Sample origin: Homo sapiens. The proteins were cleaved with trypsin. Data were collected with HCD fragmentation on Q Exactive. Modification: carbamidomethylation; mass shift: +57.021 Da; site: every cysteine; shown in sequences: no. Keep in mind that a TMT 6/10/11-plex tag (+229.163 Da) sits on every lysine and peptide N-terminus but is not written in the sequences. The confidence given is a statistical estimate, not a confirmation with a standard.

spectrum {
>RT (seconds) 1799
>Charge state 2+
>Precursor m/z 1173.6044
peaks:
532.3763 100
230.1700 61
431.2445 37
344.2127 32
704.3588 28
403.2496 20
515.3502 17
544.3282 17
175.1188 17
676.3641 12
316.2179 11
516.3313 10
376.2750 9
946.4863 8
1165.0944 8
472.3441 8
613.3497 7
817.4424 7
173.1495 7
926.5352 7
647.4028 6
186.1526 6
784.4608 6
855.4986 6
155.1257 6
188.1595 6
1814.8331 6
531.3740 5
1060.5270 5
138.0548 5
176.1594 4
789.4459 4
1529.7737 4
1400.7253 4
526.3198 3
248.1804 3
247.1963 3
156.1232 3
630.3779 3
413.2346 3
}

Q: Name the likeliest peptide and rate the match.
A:
1) NSLCIENSCIAAHDKR, probability 0.99

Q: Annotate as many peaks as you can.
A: 532.3763: y_2 | 230.1700: whole tag | 431.2445: b_2 | 344.2127: b_1 | 704.3588: b_4 | 403.2496: a_2 | 515.3502: y_2-NH3 | 544.3282: b_3 | 175.1188: y_1 | 676.3641: a_4 | 316.2179: a_1 | 516.3313: a_3 | 946.4863: b_6 | 1165.0944: prec-NH3 2+ | 817.4424: b_5 | 926.5352: y_6 | 647.4028: y_3 | 784.4608: y_4 | 855.4986: y_5 | 1814.8331: b_14 | 1060.5270: b_7 | 789.4459: a_5 | 1529.7737: y_11 | 1400.7253: y_10 | 526.3198: b_3-H2O | 630.3779: y_3-NH3 | 413.2346: b_2-H2O

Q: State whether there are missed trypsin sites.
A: 1; cleavage was missed after K15.

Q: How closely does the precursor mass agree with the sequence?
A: By calculation the m/z is 1173.6066, which means an error of -1.8 ppm.

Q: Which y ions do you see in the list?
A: y1, y2, y3, y4, y5, y6, y10 and y11.